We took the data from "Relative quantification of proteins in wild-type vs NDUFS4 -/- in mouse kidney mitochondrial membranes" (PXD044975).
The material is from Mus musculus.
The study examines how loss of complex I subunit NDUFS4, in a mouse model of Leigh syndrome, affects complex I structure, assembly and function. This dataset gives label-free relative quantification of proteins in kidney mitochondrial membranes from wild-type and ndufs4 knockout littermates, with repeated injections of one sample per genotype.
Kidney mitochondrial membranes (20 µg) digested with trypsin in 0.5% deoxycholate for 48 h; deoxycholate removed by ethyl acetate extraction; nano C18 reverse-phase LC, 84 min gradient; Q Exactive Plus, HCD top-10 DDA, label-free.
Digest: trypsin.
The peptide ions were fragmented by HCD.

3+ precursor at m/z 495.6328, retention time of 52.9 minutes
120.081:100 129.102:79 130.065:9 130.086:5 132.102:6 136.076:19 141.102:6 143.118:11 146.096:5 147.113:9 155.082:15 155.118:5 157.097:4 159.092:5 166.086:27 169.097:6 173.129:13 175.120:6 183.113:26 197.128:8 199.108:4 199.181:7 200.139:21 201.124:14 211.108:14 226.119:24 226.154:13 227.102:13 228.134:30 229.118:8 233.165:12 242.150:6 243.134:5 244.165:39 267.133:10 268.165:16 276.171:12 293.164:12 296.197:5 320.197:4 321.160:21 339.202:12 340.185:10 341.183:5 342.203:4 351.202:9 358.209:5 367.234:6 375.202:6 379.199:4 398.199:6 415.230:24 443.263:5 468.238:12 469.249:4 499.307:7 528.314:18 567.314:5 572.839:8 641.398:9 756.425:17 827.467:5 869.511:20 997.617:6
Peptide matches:
- LNLFKLDLLGNPK: 0.99
PTMs: none | Calculated mass: 1483.8762 Da | Precursor error: +0.2 ppm | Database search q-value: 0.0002 | Source protein: Carboxylesterase 1D (Ces1d, Q8VCT4) | Protein positions: 300-312 | Protein's organism: Mus musculus | Precursor neutral mass: 1483.877 Da | Stretches of unproven order: L1-N2
Annotation: 147.113 is y(1) | 244.165 is y(2) | 358.209 is y(3) | 415.230 is y(4) | 528.314 is y(5) | 641.398 is y(6) | 756.425 is y(7) | 869.511 is y(8) | 499.307 is y(9)++ | 572.839 is y(10)++ | 228.134 is b(2) | 129.102 is y(1)-H2O | 130.086 is y(1)-NH3 | 226.154 is y(2)-H2O | 341.183 is y(3)-NH3 | 211.108 is b(2)-NH3 | 827.467 is b(7)-NH3 | 200.139 is a(2) | 201.124 is internal-LD-CO | 229.118 is internal-LD | 276.171 is internal-FK | 342.203 is internal-LDL | 375.202 is internal-NLF | 120.081 is imm F